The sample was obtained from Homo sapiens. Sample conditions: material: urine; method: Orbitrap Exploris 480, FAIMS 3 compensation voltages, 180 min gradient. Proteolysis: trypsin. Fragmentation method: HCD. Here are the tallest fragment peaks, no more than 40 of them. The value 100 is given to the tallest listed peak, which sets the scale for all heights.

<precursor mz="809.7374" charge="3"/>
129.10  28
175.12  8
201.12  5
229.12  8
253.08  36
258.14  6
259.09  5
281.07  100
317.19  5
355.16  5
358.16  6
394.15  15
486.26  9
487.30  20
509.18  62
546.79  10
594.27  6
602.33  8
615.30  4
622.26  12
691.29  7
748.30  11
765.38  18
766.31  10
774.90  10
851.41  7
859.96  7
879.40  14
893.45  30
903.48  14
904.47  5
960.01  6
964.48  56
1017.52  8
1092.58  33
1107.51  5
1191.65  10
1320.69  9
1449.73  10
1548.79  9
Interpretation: C[Pyro-carbamidomethyl]HIDLSGIVEEVKAQYDAVAAR
Posterior probability: 75%
Lower-ranked matches: something else - 25%
Precursor neutral mass: 2426.190 Da
Explained peaks:
175.12	y1
317.19	y3
487.30	y5
602.33	y6
765.38	y7
893.45	y8
964.48	y9
1092.58	y10
546.79	y10^2+
1191.65	y11
1320.69	y12
1449.73	y13
1548.79	y14
774.90	y14^2+
859.96	y16^2+
903.48	y17^2+
960.01	y18^2+
1017.52	y19^2+
281.07	b2
394.15	b3
509.18	b4
622.26	b5
766.31	b7
879.40	b8
1107.51	b10
691.29	b6-H2O
748.30	b7-H2O
253.08	a2
594.27	a5
851.41	a8
201.12	LS internal
229.12	ID internal
258.14	LSG internal
259.09	EE internal
358.16	VEE internal
486.26	EEVK internal